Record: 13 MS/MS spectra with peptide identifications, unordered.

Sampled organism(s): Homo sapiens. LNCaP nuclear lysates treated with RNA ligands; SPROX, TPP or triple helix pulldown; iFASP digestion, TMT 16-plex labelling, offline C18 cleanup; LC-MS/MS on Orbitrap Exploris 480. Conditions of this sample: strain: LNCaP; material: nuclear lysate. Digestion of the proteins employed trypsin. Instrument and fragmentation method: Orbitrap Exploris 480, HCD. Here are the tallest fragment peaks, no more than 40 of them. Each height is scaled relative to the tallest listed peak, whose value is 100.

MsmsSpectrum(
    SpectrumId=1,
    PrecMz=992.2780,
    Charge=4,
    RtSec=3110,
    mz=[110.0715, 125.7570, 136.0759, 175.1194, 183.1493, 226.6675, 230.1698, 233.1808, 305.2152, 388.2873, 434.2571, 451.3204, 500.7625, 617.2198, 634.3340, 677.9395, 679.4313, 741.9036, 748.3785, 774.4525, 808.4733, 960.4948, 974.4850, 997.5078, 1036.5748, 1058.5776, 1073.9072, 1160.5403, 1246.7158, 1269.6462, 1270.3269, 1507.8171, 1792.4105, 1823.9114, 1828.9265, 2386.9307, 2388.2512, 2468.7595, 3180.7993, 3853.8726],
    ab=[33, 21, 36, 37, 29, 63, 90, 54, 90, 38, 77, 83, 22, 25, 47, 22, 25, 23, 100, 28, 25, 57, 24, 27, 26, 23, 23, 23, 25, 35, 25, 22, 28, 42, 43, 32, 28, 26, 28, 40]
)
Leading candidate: [TMTpro]-EAENPEGEEK[TMTpro]EAATLEVERPLPMEVEK[TMTpro] [high, 90%]
Modified residues: a TMTpro tag on the N-terminus, a TMTpro tag on K10 and a TMTpro tag on K27; Calculated monoisotopic mass: 3965.0761 Da; Share of listed intensity explained: 37%; Backbone bonds with an ion: 11 of 26
Peaks accounted for: 305.2152 -> tag ion, 434.2571 -> b1+, 451.3204 -> y1+, 634.3340 -> b3+, 679.4313 -> y3+, 748.3785 -> b4+, 808.4733 -> y4+, 974.4850 -> b6+, 1036.5748 -> y6+, 1058.5776 -> y16++, 1160.5403 -> b8+, 1246.7158 -> y8+

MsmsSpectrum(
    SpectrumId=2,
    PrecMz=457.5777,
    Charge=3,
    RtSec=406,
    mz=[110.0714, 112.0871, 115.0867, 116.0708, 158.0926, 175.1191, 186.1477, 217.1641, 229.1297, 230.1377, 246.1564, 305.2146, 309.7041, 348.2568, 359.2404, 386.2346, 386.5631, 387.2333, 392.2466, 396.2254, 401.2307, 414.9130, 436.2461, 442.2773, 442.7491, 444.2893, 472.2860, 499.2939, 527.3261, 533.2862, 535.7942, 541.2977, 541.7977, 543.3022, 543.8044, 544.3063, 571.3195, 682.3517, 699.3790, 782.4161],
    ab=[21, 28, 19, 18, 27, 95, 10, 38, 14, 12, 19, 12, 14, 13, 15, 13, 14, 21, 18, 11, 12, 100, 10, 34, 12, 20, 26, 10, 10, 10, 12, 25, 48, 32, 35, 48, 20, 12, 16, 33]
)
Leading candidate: [TMTpro]-RM[Oxidation]QEM[Oxidation]IAR [high, 90%]
Modified residues: a TMTpro tag on the N-terminus, oxidation on M2 and oxidation on M5; Calculated monoisotopic mass: 1369.7131 Da; Share of listed intensity explained: 30%; Backbone bonds with an ion: 3 of 7
Peaks accounted for: 112.0871 -> immonium R-NH3, 158.0926 -> y1-NH3+, 175.1191 -> y1+, 229.1297 -> y2-NH3+, 246.1564 -> y2+, 305.2146 -> tag ion, 359.2404 -> y3+, 436.2461 -> precursor-CH4SO+++, 442.2773 -> y4-CH4SO+, 571.3195 -> y5-CH4SO+, 699.3790 -> y6-CH4SO+

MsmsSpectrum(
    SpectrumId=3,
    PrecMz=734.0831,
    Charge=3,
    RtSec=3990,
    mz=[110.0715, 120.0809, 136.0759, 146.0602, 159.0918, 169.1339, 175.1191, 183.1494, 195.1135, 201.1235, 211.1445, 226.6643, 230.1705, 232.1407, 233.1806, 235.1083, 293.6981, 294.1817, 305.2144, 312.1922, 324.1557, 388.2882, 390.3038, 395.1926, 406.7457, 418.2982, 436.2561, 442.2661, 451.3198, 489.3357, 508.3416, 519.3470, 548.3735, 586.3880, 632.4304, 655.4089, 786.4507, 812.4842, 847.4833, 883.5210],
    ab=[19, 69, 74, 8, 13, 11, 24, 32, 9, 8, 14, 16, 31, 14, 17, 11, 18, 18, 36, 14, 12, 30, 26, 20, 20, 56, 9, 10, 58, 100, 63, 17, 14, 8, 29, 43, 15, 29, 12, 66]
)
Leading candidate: [TMTpro]-IAPPEAPITGYMFGK[TMTpro] [very high, 99%]
Modified residues: a TMTpro tag on the N-terminus and a TMTpro tag on K15; Calculated monoisotopic mass: 2199.2259 Da; Share of listed intensity explained: 70%; Backbone bonds with an ion: 9 of 14
Peaks accounted for: 120.0809 -> immonium F, 136.0759 -> immonium Y, 183.1494 -> int PI-CO, 195.1135 -> int PP, 211.1445 -> int PI, 294.1817 -> int PIT-H2O, 305.2144 -> tag ion, 312.1922 -> int PIT, 324.1557 -> int PPE, 390.3038 -> a1+, 395.1926 -> int APPE, 418.2982 -> b1+, 451.3198 -> y1+, 489.3357 -> b2+, 508.3416 -> y2+, 586.3880 -> b3+, 655.4089 -> y3+, 786.4507 -> y4+, 812.4842 -> b5+, 883.5210 -> b6+

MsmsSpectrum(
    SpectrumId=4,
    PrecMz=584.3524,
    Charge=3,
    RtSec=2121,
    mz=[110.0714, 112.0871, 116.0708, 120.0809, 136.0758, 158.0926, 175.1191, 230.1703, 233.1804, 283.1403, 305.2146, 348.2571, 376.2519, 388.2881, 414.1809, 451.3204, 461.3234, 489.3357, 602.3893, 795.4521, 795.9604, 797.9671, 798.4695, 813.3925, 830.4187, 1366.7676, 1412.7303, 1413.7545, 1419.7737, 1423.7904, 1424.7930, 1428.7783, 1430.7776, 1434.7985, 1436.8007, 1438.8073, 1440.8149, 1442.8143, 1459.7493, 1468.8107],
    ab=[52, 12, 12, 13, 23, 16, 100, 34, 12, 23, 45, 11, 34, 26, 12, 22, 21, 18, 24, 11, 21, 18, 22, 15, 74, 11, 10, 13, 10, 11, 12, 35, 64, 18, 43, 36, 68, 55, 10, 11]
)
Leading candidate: [TMTpro]-ALK[TMTpro]PANMLER [very high, 99%]
Modified residues: a TMTpro tag on the N-terminus and a TMTpro tag on K3; Calculated monoisotopic mass: 1750.0421 Da; Share of listed intensity explained: 38%; Backbone bonds with an ion: 5 of 9
Peaks accounted for: 112.0871 -> immonium R-NH3, 158.0926 -> y1-NH3+, 175.1191 -> y1+, 283.1403 -> int PAN, 305.2146 -> tag ion, 348.2571 -> a1+, 376.2519 -> b1+, 414.1809 -> int PANM, 461.3234 -> b3++, 489.3357 -> b2+, 602.3893 -> b6++, 813.3925 -> y7-NH3+, 830.4187 -> y7+

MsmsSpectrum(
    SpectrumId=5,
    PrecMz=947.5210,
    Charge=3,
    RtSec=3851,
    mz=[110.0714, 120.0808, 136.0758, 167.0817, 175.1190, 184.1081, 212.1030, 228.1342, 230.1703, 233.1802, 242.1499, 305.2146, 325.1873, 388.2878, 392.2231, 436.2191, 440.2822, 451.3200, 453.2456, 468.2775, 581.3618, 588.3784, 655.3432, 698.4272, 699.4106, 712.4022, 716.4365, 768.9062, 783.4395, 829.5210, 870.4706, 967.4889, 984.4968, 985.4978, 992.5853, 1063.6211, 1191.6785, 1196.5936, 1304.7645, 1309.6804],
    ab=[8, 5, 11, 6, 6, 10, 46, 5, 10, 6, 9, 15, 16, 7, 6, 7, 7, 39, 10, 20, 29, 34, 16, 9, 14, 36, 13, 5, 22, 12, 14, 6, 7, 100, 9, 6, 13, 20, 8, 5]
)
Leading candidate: [TMTpro]-YLMASDPNLQVLGAAYIQHK[TMTpro] [very high, 99%]
Modified residues: a TMTpro tag on the N-terminus and a TMTpro tag on K20; Calculated monoisotopic mass: 2839.5552 Da; Share of listed intensity explained: 87%; Backbone bonds with an ion: 16 of 19
Peaks accounted for: 110.0714 -> immonium H, 136.0758 -> immonium Y, 184.1081 -> int PN-CO, 212.1030 -> int PN, 228.1342 -> int NL, 242.1499 -> int LQ, 305.2146 -> tag ion, 325.1873 -> int PNL, 440.2822 -> a1+, 451.3200 -> y1+, 453.2456 -> int PNLQ, 468.2775 -> b1+, 581.3618 -> b2+, 588.3784 -> y2+, 698.4272 -> y3-H2O+, 699.4106 -> y3-NH3+, 712.4022 -> b3+, 716.4365 -> y3+, 783.4395 -> b4+, 829.5210 -> y4+, 870.4706 -> b5+, 967.4889 -> b6-H2O+, 985.4978 -> b6+, 992.5853 -> y5+, 1063.6211 -> y6+, 1191.6785 -> y8+, 1196.5936 -> b8+, 1304.7645 -> y9+, 1309.6804 -> b9+

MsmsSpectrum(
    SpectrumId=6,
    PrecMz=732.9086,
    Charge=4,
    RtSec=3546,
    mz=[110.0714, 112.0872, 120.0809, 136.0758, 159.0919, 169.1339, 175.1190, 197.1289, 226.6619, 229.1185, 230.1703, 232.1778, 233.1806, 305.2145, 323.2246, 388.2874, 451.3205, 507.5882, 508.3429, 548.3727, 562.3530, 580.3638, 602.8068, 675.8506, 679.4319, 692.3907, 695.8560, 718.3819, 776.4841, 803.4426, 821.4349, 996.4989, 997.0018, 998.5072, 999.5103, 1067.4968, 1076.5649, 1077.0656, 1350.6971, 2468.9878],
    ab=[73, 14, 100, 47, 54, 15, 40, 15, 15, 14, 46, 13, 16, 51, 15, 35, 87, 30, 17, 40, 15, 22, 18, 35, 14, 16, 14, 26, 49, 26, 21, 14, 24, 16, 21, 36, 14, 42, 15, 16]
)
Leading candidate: [TMTpro]-ARFEELNADLFRGTLDPVEK[TMTpro] [high, 90%]
Modified residues: a TMTpro tag on the N-terminus and a TMTpro tag on K20; Calculated monoisotopic mass: 2927.6002 Da; Share of listed intensity explained: 38%; Backbone bonds with an ion: 4 of 19
Peaks accounted for: 112.0872 -> immonium R-NH3, 120.0809 -> immonium F, 305.2145 -> tag ion, 451.3205 -> y1+, 562.3530 -> y2-H2O+, 580.3638 -> y2+, 675.8506 -> b9++, 718.3819 -> b16+++, 776.4841 -> y4+, 1077.0656 -> b16++, 1350.6971 -> b9+

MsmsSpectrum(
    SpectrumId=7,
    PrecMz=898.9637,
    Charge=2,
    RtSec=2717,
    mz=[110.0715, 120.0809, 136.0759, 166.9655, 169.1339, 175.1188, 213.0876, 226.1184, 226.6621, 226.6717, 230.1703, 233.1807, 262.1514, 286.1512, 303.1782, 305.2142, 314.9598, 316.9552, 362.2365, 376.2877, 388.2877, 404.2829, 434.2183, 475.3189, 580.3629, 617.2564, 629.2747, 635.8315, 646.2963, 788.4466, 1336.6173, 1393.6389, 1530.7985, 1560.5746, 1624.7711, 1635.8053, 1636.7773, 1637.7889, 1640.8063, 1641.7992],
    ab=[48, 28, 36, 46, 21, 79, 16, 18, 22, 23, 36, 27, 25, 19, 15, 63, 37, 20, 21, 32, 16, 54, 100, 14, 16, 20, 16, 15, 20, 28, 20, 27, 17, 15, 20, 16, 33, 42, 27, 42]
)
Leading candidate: [TMTpro]-VGPTEYLSPDMQR [very high, 99%]
Modified residues: a TMTpro tag on the N-terminus; Calculated monoisotopic mass: 1795.9099 Da; Share of listed intensity explained: 43%; Backbone bonds with an ion: 7 of 12
Peaks accounted for: 136.0759 -> immonium Y, 175.1188 -> y1+, 286.1512 -> y2-NH3+, 303.1782 -> y2+, 305.2142 -> tag ion, 376.2877 -> a1+, 404.2829 -> b1+, 434.2183 -> y3+, 629.2747 -> y5-NH3+, 646.2963 -> y5+, 788.4466 -> b5+, 1336.6173 -> y11+, 1393.6389 -> y12+

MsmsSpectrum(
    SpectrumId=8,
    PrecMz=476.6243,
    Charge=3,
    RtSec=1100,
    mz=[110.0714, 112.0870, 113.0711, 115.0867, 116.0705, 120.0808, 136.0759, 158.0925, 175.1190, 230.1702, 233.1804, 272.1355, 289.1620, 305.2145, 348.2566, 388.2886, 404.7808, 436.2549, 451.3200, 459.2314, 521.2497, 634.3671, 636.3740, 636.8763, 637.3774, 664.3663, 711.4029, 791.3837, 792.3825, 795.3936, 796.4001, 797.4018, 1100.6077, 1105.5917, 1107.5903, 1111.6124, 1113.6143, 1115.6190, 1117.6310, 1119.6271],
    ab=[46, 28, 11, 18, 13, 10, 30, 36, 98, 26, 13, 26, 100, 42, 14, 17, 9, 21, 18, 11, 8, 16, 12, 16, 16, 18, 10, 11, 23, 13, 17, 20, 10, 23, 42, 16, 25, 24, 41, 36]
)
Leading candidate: [TMTpro]-AK[TMTpro]VAMSGR [high, 90%]
Modified residues: a TMTpro tag on the N-terminus and a TMTpro tag on K2; Calculated monoisotopic mass: 1426.8575 Da; Share of listed intensity explained: 24%; Backbone bonds with an ion: 3 of 7
Peaks accounted for: 112.0870 -> immonium R-NH3, 158.0925 -> y1-NH3+, 175.1190 -> y1+, 305.2145 -> tag ion, 348.2566 -> a1+, 404.7808 -> b2++, 521.2497 -> y5+

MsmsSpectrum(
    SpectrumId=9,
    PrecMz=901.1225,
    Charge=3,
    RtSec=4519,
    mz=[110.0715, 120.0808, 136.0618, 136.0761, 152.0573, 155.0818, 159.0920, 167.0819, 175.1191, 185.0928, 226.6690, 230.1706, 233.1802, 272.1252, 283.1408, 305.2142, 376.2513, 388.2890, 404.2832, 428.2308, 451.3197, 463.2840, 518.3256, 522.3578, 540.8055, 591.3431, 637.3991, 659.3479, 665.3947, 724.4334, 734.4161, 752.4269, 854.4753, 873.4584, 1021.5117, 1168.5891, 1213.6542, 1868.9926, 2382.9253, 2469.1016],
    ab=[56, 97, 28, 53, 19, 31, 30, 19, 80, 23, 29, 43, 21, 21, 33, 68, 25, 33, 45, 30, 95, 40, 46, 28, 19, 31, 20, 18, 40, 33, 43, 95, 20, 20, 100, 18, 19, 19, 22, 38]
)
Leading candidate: [TMTpro]-VNFSPPGDTNSLFPGTWYLER [high, 90%]
Modified residues: a TMTpro tag on the N-terminus; Calculated monoisotopic mass: 2700.3509 Da; Share of listed intensity explained: 54%; Backbone bonds with an ion: 7 of 20
Peaks accounted for: 120.0808 -> immonium F, 136.0761 -> immonium Y, 155.0818 -> int PG, 159.0920 -> immonium W, 167.0819 -> int SP-H2O, 175.1191 -> y1+, 185.0928 -> int SP, 305.2142 -> tag ion, 404.2832 -> b1+, 518.3256 -> b2+, 637.3991 -> a3+, 665.3947 -> b3+, 724.4334 -> a4+, 734.4161 -> b4-H2O+, 752.4269 -> b4+, 1021.5117 -> y8+, 1168.5891 -> y9+

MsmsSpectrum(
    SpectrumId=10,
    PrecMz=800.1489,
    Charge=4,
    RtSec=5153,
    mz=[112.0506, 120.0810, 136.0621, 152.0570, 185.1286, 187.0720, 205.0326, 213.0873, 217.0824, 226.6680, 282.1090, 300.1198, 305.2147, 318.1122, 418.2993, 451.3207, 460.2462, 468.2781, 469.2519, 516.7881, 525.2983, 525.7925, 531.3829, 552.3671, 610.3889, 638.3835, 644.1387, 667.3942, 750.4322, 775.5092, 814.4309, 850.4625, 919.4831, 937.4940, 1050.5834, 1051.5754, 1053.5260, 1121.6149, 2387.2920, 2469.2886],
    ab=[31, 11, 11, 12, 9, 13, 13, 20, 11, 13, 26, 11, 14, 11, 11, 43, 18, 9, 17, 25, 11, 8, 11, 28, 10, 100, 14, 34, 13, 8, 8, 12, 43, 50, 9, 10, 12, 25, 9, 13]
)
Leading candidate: [TMTpro]-YGLPDSLAILSEMGEVTDGMM[Oxidation]DTK[TMTpro] [high, 85%]
Modified residues: a TMTpro tag on the N-terminus, oxidation on M21 and a TMTpro tag on K24; Calculated monoisotopic mass: 3196.5839 Da; Share of listed intensity explained: 69%; Backbone bonds with an ion: 11 of 23
Peaks accounted for: 185.1286 -> int LA, 187.0720 -> int GE, 213.0873 -> int PD, 217.0824 -> int SE, 282.1090 -> int PDS-H2O, 300.1198 -> int PDS, 305.2147 -> tag ion, 318.1122 -> int EMG, 451.3207 -> y1+, 468.2781 -> b1+, 525.2983 -> b2+, 552.3671 -> y2+, 610.3889 -> a3+, 638.3835 -> b3+, 667.3942 -> y3+, 750.4322 -> y4-CH4SO+, 814.4309 -> y4+, 850.4625 -> b5+, 919.4831 -> b6-H2O+, 937.4940 -> b6+, 1050.5834 -> b7+, 1053.5260 -> y7-CH4SO+, 1121.6149 -> b8+

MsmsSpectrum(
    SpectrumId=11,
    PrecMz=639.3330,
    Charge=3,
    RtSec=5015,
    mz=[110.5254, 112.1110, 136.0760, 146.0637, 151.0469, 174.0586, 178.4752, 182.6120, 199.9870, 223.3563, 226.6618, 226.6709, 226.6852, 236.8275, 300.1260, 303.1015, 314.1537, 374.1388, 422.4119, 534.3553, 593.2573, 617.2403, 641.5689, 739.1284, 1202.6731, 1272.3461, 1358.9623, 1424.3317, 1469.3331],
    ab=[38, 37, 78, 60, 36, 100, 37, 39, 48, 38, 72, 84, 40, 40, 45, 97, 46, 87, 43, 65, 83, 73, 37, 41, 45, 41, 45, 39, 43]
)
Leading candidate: [Acetyl]-MEAVVNLYQEVM[Oxidation]K[TMTpro] [high, 90%]
Modified residues: acetylation on the N-terminus, oxidation on M12 and a TMTpro tag on K13; Calculated monoisotopic mass: 1914.9756 Da; Share of listed intensity explained: 31%; Backbone bonds with an ion: 3 of 12
Peaks accounted for: 136.0760 -> immonium Y, 146.0637 -> a1+, 174.0586 -> b1+, 303.1015 -> b2+, 374.1388 -> b3+, 534.3553 -> y2-CH4SO+

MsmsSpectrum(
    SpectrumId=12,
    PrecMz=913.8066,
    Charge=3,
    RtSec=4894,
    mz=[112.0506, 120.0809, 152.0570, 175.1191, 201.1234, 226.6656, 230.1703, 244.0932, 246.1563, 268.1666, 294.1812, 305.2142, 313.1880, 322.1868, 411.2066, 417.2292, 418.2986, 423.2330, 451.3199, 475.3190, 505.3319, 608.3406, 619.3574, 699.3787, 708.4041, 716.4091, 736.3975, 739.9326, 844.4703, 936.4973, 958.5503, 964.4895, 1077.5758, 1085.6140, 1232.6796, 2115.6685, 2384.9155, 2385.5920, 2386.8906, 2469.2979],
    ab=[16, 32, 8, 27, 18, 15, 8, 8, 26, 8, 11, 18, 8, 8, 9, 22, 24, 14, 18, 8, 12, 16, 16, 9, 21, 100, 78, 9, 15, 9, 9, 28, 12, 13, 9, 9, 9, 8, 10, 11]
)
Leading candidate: [TMTpro]-LSCQPMLSLDDFQLQPPVTFR [very high, 99%]
Modified residues: a TMTpro tag on the N-terminus; Calculated monoisotopic mass: 2738.4096 Da; Share of listed intensity explained: 69%; Backbone bonds with an ion: 14 of 20
Peaks accounted for: 120.0809 -> immonium F, 175.1191 -> y1+, 201.1234 -> int LS, 294.1812 -> int PPV, 305.2142 -> tag ion, 322.1868 -> y2+, 418.2986 -> b1+, 423.2330 -> y3+, 505.3319 -> b2+, 608.3406 -> b3+, 619.3574 -> y5+, 699.3787 -> y6-NH3+, 708.4041 -> a4+, 716.4091 -> y6+, 736.3975 -> b4+, 844.4703 -> y7+, 936.4973 -> a6+, 964.4895 -> b6+, 1077.5758 -> b7+, 1085.6140 -> y9+, 1232.6796 -> y10+

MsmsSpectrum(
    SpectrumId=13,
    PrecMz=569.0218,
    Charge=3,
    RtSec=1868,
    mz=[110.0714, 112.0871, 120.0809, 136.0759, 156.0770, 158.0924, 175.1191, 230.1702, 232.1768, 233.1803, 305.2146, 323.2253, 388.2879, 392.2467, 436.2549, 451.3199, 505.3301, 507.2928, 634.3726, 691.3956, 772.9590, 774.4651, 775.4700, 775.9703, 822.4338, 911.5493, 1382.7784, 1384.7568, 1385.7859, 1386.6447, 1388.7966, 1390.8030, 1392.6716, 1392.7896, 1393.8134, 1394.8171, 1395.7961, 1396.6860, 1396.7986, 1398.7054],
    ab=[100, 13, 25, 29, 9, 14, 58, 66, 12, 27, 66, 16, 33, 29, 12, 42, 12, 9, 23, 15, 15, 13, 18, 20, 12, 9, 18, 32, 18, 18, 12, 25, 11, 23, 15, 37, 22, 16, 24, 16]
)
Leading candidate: [TMTpro]-SLEGMK[TMTpro]K[TMTpro] [high, 90%]
Modified residues: a TMTpro tag on the N-terminus, a TMTpro tag on K6 and a TMTpro tag on K7; Calculated monoisotopic mass: 1704.0426 Da; Share of listed intensity explained: 20%; Backbone bonds with an ion: 6 of 6
Peaks accounted for: 305.2146 -> tag ion, 392.2467 -> b1+, 451.3199 -> y1+, 505.3301 -> b2+, 634.3726 -> b3+, 691.3956 -> b4+, 822.4338 -> b5+